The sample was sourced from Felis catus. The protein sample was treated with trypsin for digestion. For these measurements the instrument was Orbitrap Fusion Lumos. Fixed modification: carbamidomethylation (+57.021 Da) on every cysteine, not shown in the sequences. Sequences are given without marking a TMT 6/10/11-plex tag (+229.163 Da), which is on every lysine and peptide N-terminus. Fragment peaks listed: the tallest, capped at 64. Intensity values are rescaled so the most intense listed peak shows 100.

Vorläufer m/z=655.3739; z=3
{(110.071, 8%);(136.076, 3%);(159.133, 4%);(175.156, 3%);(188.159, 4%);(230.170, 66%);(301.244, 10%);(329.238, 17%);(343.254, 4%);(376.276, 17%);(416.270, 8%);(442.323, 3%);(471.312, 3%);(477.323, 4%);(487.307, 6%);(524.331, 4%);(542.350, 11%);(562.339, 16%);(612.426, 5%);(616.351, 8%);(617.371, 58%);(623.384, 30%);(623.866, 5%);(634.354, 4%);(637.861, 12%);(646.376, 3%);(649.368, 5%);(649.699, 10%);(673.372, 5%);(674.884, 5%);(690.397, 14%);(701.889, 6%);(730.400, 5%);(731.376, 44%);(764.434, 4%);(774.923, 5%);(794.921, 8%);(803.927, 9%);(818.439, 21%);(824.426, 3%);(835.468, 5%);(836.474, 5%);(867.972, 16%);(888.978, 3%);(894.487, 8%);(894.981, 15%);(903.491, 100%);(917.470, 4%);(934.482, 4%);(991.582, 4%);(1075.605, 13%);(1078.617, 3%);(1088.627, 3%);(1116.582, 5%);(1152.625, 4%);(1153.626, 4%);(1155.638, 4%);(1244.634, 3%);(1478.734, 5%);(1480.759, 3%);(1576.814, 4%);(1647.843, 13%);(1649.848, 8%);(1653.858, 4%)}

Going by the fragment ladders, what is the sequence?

Precursor (3+) at m/z 655.3739: neutral mass 1963.100 Da.

y-ion series, C-terminus onward, starting at 19.018 (water plus a proton):
y1 376.276: +357.258 = K(+229.16)
y 562.339: +186.063 = a gap that fits W, or A + D, or E + G (order open)
y 690.397: +128.058 = Q
Between the last y ion and the whole peptide (MH+): 1273.71 = an unassigned stretch

b ladder from the N-terminus, baseline proton = 1.007:
b1 329.238: +328.231 = V with the terminal +229.16
b2 416.270: +87.032 = S
b3 487.307: +71.037 = A
b4 616.351: +129.044 = E
b5 731.376: +115.025 = D

From b 731.376, y 690.397 and the neutral mass: 543.34 = a gap that fits K(+229.16) + W (order open)

What the steps support is VSAED[gap 543.34]Q[gap 186.063]K; they leave the rest open.

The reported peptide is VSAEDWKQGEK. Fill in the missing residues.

- WK[TMT6plex]: calculated 543.337, observed 543.34
- GE: calculated 186.064, observed 186.063
The peptide's calculated mass is 1963.098 Da.

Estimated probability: 99%
Matched peaks: 230.170: tag ion; 301.244: a1; 329.238: b1; 376.276: y1; 416.270: b2; 487.307: b3; 524.331: y5^2; 562.339: y3; 616.351: b4; 617.371: y6^2; 637.861: b7^2; 649.368: prec-H2O^3; 649.699: prec-NH3^3; 673.372: y4-NH3; 674.884: y7^2; 690.397: y4; 701.889: b8^2; 730.400: b9^2; 731.376: b5; 774.923: y9^2; 794.921: b10^2; 818.439: y10^2